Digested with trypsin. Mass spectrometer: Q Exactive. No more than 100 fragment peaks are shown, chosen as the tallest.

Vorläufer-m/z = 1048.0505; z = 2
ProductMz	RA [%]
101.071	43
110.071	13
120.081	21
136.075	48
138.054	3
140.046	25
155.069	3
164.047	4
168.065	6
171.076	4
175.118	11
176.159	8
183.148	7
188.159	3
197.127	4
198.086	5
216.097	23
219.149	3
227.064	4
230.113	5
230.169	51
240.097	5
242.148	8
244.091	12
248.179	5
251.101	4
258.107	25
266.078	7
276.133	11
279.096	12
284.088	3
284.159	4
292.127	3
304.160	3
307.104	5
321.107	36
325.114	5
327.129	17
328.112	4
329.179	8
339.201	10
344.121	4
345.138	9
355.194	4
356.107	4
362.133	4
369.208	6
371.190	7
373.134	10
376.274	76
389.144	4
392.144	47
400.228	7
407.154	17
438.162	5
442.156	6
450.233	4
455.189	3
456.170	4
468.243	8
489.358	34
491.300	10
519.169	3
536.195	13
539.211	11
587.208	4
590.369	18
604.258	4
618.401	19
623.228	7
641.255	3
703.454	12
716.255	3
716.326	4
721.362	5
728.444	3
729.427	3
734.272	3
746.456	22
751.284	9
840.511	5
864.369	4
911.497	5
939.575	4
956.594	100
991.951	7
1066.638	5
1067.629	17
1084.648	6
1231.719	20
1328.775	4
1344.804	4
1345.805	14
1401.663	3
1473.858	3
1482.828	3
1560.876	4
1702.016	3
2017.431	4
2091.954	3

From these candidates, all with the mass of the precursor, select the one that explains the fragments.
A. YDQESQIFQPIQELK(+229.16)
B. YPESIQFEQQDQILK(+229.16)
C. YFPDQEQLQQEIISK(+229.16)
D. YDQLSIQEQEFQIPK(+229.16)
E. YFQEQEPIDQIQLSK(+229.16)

YDQESQIFQPIQELK(+229.16), choice A. The b and y ions that match come to 14 for A, 2 for B, 1 for C, 3 for D and 1 for E.

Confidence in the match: 0.99
Matched peaks:
  376.274 y1
  489.358 y2
  618.401 y3
  746.456 y4
  956.594 y6
  1084.648 y7
  1231.719 y8
  1344.804 y9
  279.096 b2
  407.154 b3
  536.195 b4
  623.228 b5
  751.284 b6
  864.369 b7
  728.444 y4-H2O
  729.427 y4-NH3
  939.575 y6-NH3
  1066.638 y7-H2O
  1067.629 y7-NH3
  389.144 b3-H2O
  519.169 b4-NH3
  251.101 a2
  198.086 internal SQ-H2O
  216.097 internal SQ
  230.113 internal QE-CO
  240.097 internal QE-H2O
  242.148 internal QI
  244.091 internal DQ
  258.107 internal QE
  276.133 internal FQ
  327.129 internal QES-H2O
  329.179 internal SQI
  339.201 internal QPI
  345.138 internal QES
  371.190 internal IQE
  373.134 internal DQE
  468.243 internal PIQE
  101.071 imm(Q)
  120.081 imm(F)
  136.075 imm(Y)
  230.169 tag ion